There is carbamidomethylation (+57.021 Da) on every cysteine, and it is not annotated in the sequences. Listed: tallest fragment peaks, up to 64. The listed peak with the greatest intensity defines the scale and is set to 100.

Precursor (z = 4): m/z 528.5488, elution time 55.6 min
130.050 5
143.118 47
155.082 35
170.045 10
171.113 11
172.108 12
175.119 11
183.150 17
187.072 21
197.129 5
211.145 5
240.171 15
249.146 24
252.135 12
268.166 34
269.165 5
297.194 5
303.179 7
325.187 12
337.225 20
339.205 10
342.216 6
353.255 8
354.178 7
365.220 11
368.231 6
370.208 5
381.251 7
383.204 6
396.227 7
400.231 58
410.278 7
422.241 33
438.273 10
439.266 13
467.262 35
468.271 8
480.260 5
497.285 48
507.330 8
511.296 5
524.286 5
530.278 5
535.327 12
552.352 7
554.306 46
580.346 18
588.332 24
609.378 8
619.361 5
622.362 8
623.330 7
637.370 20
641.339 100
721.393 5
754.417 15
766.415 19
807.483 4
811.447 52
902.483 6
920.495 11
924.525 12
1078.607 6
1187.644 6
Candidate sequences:
- GLPGIAGALGEPGPLGISGPPGAR | 0.99
Mods: none
Molecular formula: C94H155N27O28
Calculated monoisotopic mass: 2110.1535 Da
Mass error: +6.0 ppm
Share of listed intensity explained: 81%
Bond coverage: 18 of 23
Protein match: Collagen alpha-2(I) chain (Col1a2, Q01149)
Protein positions: 889-912
Precursor neutral mass: 2110.166 Da
Identified fragments:
| m/z | ion |
|---|---|
| 143.118 | a2 |
| 155.082 | int(PG) |
| 171.113 | b2 |
| 175.119 | y1 |
| 183.150 | int(LP-CO) |
| 187.072 | int(GE) |
| 211.145 | int(LP) |
| 240.171 | a3 |
| 249.146 | y5++ |
| 252.135 | int(PGP) |
| 268.166 | b3 |
| 297.194 | a4 |
| 303.179 | y3 |
| 325.187 | b4 |
| 339.205 | int(PGIA) |
| 365.220 | int(PGPL) |
| 381.251 | int(LPGI) |
| 383.204 | y4-NH3 |
| 396.227 | int(PGIAG) |
| 400.231 | y4 |
| 410.278 | a5 |
| 422.241 | int(PGPLG) |
| 438.273 | b5 |
| 467.262 | int(PGIAGA) |
| 480.260 | y5-NH3 |
| 497.285 | y5 |
| 511.296 | y11++ |
| 524.286 | p-NH3++++ |
| 535.327 | int(PGPLGI) |
| 554.306 | y6 |
| 588.332 | y13++ |
| 609.378 | a8 |
| 619.361 | b8-H2O |
| 623.330 | y7-H2O |
| 637.370 | b8 |
| 641.339 | y7 |
| 754.417 | y8 |
| 807.483 | b10 |
| 811.447 | y9 |
| 924.525 | y10 |
| 1078.607 | y12 |
| 1187.644 | b14 |

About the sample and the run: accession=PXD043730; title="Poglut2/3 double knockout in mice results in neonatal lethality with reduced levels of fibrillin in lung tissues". Species: Mus musculus. Proteolysis was carried out with trypsin. Instrument = Q Exactive; fragmentation = HCD.